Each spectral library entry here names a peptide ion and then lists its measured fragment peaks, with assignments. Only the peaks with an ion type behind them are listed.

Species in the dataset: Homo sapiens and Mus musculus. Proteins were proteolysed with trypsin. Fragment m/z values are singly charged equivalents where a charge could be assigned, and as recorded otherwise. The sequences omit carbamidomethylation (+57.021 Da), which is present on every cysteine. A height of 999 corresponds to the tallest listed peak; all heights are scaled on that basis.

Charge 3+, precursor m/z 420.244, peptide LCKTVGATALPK
129.101; 999 (y1-H2O),
130.086; 137 (y1-NH3),
147.112; 304 (y1),
226.154; 142 (y2-H2O),
244.164; 526 (y2),
246.125; 99 (a2),
428.284; 91 (y4),
529.332; 99 (y5),
657.387; 201 (y7),
1145.635; 655 (y11)
How sure: confident

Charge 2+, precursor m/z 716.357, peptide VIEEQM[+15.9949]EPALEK
101.071; 258 (imm Q),
102.055; 80 (imm E),
129.102; 865 (y1-H2O),
147.112; 293 (y1),
185.164; 999 (a2),
213.159; 579 (b2),
276.154; 174 (y2),
557.326; 310 (y5),
833.408; 173 (y7),
961.470; 172 (y8),
962.468; 199 (y8 M+1),
1090.503; 184 (y9),
1219.535; 510 (y10)
How sure: confident

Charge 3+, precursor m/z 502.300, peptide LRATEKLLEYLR
102.055; 115 (imm E),
136.075; 304 (imm Y),
175.118; 117 (y1),
277.153; 113 (b5-H2O++),
329.190; 42 (int RAT),
406.752; 188 (b7++),
451.262; 103 (y3),
571.314; 124 (b5),
580.302; 278 (y4),
693.387; 297 (y5),
699.407; 131 (b6),
794.482; 220 (b7-H2O),
1504.879; 999 (precursor)
How sure: confident